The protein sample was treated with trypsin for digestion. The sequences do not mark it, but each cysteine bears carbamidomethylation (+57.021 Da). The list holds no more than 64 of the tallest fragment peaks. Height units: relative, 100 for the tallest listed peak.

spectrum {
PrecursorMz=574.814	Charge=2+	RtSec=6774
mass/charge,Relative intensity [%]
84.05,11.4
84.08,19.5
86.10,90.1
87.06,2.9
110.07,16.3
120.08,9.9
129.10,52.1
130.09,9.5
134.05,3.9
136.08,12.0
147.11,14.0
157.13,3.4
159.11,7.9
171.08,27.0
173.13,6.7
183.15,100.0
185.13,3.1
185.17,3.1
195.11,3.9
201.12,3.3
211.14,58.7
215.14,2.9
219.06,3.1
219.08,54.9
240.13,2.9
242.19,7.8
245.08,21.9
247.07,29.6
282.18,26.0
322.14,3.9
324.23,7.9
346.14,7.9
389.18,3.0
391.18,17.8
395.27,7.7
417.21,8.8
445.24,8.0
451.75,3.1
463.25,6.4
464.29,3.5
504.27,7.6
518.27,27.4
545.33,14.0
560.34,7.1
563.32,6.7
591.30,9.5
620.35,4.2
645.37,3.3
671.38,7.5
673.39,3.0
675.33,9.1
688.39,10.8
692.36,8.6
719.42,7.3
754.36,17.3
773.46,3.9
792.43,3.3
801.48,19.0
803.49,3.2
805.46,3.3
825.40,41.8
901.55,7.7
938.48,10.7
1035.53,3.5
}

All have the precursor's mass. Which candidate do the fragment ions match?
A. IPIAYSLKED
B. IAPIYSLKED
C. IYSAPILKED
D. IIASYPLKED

Final answer: A, IPIAYSLKED. Matched b and y fragment ions: 13 for A, 11 for B, 6 for C and 6 for D.

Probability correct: 99%
Annotation: 84.05 -> imm E-H2O, 84.08 -> imm K-NH3, 86.10 -> imm L/I, 134.05 -> y1, 136.08 -> imm Y, 157.13 -> internal-IA-CO, 173.13 -> internal-SL-CO, 183.15 -> a2, 185.13 -> internal-IA, 201.12 -> internal-SL, 211.14 -> b2, 242.19 -> internal-LK, 245.08 -> y2-H2O, 282.18 -> internal-PIA, 322.14 -> internal-AYS, 324.23 -> b3, 391.18 -> y3, 395.27 -> b4, 445.24 -> internal-PIAY, 504.27 -> y4, 518.27 -> y9^2, 591.30 -> y5, 645.37 -> b6, 754.36 -> y6, 825.40 -> y7, 938.48 -> y8, 1035.53 -> y9
Looks chimeric with: DMVLQNSVIK/2 at m/z 573.81, with 147.11 -> y1, 247.07 -> b2, 346.14 -> b3, 560.34 -> y5, 688.39 -> y6, 801.48 -> y7